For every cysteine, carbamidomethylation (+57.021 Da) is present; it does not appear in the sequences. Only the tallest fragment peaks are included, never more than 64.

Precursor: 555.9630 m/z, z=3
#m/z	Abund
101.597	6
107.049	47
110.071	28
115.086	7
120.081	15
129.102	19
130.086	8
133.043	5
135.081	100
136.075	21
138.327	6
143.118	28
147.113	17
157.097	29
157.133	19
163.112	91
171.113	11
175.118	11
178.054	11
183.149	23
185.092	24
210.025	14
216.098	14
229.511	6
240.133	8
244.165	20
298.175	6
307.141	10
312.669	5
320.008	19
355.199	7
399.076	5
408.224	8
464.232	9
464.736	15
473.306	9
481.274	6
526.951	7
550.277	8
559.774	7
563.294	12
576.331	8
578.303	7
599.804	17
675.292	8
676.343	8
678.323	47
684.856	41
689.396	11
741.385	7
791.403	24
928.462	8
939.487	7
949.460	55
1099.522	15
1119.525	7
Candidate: SPIGLVGNHIDVMTGR - 99%
Modifications: none | Chemical formula: C71H120N22O22S | Monoisotopic mass: 1664.8668 Da | Neutral mass: 1664.867 Da | Order not fixed by the main ion series: G7-N8, M13-G15
Fragment annotation:
  678.323 y6
  684.856 y13^2
  157.097 a2
  110.071 imm. H
  791.403 y7
  185.092 b2
  599.804 y11^2
  1099.522 y10
  464.736 y8^2
  563.294 y5
  175.118 y1
  464.232 y4
  928.462 y8
  676.343 y13-NH3^2
  550.277 y10^2
  526.951 y15^3
  741.385 y14^2
  355.199 b4
  298.175 b3

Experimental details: The proteins were cleaved with trypsin. Data were collected with HCD fragmentation on Q Exactive.